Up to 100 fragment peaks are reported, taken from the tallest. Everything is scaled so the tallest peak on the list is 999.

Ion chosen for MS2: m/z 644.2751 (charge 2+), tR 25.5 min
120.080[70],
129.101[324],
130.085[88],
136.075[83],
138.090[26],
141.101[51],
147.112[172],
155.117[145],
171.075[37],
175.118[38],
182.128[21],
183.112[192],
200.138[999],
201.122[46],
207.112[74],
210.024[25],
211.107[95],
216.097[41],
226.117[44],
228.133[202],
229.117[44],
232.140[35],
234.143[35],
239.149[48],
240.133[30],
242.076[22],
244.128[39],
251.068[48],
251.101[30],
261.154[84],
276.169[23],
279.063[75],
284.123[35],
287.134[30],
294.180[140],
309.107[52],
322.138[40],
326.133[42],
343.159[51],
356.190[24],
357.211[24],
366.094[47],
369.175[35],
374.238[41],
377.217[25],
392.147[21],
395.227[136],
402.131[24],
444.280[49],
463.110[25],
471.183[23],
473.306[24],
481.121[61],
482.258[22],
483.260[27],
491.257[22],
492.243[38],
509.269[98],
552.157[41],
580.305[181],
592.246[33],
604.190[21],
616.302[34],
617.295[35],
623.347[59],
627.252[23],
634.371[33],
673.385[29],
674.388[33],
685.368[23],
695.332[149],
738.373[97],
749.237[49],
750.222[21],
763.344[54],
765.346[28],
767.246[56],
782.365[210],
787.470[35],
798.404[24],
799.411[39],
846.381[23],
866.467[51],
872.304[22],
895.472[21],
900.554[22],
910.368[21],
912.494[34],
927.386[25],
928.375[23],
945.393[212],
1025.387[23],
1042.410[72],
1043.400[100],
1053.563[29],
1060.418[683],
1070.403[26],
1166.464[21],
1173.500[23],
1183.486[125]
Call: NLDM(diox)SDANTFK
Reliability: very likely
Competing matches: none in contention
Elemental formula: C52H82N14O22S | Precursor mass error: -7.2 ppm | Matched intensity: 63% | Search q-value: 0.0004 | Protein: DNA helicase RecQ (Fjoh_0281, A5FNA4) | Protein positions: 193-203 | Organism: Flavobacterium johnsoniae | Precursor neutral mass: 1286.536 Da | Residues the ladder does not order: none
Annotation: 147.11 is y(1), 294.18 is y(2), 395.23 is y(3), 509.27 is y(4), 580.31 is y(5), 695.33 is y(6), 782.37 is y(7), 945.39 is y(8), 1060.42 is y(9), 1173.50 is y(10), 228.13 is b(2), 343.16 is b(3), 129.10 is y(1)-H2O, 130.09 is y(1)-NH3, 276.17 is y(2)-H2O, 377.22 is y(3)-H2O, 491.26 is y(4)-H2O, 492.24 is y(4)-NH3, 927.39 is y(8)-H2O, 928.38 is y(8)-NH3, 1042.41 is y(9)-H2O, 1043.40 is y(9)-NH3, 211.11 is b(2)-NH3, 326.13 is b(3)-NH3, 200.14 is a(2), 201.12 is internal LD-CO, 216.10 is internal NT, 229.12 is internal LD, 251.07 is internal M(diox)S, 279.06 is internal DM(diox), 287.13 is internal ANT, 366.09 is internal DM(diox)S, 392.15 is internal LDM(diox), 481.12 is internal DM(diox)SD, 120.08 is immonium F

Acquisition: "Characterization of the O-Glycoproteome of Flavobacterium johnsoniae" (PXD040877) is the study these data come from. The sample comes from Flavobacterium johnsoniae UW101. Experimental condition: strain: UW101; material: soluble fraction; extract: SDS-PAGE gel bands, trypsin digest. The peptides come from proteins digested with trypsin. Acquisition instrument: Orbitrap Fusion Lumos.